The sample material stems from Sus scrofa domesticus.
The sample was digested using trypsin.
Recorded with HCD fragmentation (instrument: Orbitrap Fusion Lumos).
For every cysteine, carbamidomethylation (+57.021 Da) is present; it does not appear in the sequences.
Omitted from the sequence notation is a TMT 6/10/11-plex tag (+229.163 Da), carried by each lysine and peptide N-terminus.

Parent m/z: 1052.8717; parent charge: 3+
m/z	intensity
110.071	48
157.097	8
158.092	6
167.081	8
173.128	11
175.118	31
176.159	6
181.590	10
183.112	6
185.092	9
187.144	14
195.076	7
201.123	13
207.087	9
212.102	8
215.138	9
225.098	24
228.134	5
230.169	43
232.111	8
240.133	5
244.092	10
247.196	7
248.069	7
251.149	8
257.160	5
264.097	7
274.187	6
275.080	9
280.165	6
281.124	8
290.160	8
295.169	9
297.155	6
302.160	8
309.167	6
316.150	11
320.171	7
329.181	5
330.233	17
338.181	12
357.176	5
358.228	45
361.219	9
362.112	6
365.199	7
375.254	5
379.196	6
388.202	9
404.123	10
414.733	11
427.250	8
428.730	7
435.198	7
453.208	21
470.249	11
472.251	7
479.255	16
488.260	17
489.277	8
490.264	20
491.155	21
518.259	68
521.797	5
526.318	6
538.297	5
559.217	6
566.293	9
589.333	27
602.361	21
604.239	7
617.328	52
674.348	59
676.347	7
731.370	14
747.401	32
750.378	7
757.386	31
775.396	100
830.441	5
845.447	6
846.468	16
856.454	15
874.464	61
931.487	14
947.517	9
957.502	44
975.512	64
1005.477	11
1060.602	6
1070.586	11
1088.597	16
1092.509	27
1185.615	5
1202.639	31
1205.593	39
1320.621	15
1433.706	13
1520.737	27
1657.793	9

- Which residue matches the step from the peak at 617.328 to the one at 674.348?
  The gap comes to 57.020. The residue that fits is glycine (G), residue mass 57.021.

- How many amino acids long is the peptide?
  26 residues long.

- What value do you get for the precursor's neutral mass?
  With 1.00728 as the proton mass, (m/z − 1.00728) × 3 = 3155.593 Da.

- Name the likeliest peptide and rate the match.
  QCVGTVTLNPSIHSLDISCNEIQSVR (confidence 0.99)

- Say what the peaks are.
  b5 at 775.396 | b2 at 518.259 | b7 at 975.512 | b6 at 874.464 | b4 at 674.348 | b3 at 617.328 | H immonium at 110.071 | b1 at 358.228 | b7-H2O at 957.502 | whole tag at 230.169 | y10 at 1205.593 | a5 at 747.401 | b9 at 1202.639 | b5-H2O at 757.386 | y1 at 175.118 | a3 at 589.333 | y13 at 1520.737 | y9 at 1092.509 | int. HS at 225.098 | y5 at 602.361 | int. SCNE at 491.155 | int. HSLD at 453.208 | a2 at 490.264 | a1 at 330.233 | a6 at 846.468 | b8 at 1088.597 | y11 at 1320.621 | b6-H2O at 856.454 | int. TL-CO at 187.144 | int. TV at 201.123 | y12 at 1433.706 | int. SIH at 338.181 | b8-H2O at 1070.586 | y8 at 1005.477 | int. TV-CO at 173.128 | int. SLD at 316.150 | int. NE at 244.092 | int. CNE at 404.123 | a7 at 947.517 | y3 at 361.219 | int. PS at 185.092 | y14 at 1657.793 | int. CN at 275.080 | int. TL at 215.138 | int. HS-H2O at 207.087 | int. NP at 212.102 | int. VG at 157.097 | int. IH at 251.149 | int. PS-H2O at 167.081 | y4 at 489.277 | int. SC at 248.069 | y4-NH3 at 472.251 | int. SIH-H2O at 320.171 | int. TV-H2O at 183.112 | y1-NH3 at 158.092 | a8 at 1060.602 | int. SCN at 362.112 | y7 at 845.447 | y2 at 274.187 | b9-NH3 at 1185.615 | y2-NH3 at 257.160 | int. LN at 228.134 | int. TLN at 329.181 | int. NEI at 357.176